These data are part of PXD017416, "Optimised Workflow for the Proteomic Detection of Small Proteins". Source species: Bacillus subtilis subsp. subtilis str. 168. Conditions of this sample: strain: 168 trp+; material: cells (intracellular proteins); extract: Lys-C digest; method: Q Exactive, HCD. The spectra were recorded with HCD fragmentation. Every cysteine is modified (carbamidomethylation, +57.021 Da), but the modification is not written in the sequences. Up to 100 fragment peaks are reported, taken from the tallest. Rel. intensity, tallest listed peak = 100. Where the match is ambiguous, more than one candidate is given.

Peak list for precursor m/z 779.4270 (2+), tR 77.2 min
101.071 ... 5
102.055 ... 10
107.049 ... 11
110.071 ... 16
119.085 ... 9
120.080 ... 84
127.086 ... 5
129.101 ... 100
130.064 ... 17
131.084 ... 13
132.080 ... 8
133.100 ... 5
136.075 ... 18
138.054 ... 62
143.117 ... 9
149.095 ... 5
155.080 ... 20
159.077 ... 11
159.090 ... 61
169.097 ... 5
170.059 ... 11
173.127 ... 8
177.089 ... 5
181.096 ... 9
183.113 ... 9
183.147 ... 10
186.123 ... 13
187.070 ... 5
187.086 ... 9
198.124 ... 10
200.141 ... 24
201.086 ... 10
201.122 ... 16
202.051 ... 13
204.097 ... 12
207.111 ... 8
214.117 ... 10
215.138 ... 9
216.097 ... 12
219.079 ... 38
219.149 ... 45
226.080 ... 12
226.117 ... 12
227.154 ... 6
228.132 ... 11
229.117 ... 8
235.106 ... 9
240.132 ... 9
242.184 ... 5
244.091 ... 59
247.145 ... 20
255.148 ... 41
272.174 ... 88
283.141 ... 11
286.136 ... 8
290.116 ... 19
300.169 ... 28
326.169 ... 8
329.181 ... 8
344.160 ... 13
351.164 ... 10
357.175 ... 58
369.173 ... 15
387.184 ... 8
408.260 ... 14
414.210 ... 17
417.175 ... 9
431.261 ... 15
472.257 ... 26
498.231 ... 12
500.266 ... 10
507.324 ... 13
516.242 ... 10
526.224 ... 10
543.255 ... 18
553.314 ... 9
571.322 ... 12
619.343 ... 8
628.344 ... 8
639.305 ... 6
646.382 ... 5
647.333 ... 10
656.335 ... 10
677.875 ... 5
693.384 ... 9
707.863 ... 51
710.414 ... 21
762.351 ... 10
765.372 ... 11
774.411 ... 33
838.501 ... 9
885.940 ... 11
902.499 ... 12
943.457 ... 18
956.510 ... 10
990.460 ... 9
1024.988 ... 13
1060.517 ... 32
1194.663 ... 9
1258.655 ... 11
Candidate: WLNELKPM(ox)VKVNA
How sure: confident
PTMs: oxidation on M8
Calculated monoisotopic mass: 1556.8385 Da
Precursor mass error: +0.6 ppm
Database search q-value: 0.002
Protein match: Protein AroA(G) (aroA, P39912)
Species: Bacillus subtilis
Residues whose order the peaks leave open: W1-L2, P7-V9, N12-A13
Ions assigned:
102.06	Imm-E
159.09	Imm-W
187.07	y2-NH3
204.10	y2
272.17	a2
286.14	y3-NH3
300.17	b2
414.21	b3
431.26	y4
526.22	b4-NH3
543.26	b4
619.34	b10-H2O^2
628.34	b10^2
639.31	b5-NH3
656.34	b5
677.88	b11^2
710.41	y7-CH4SO
774.41	y7
902.50	y8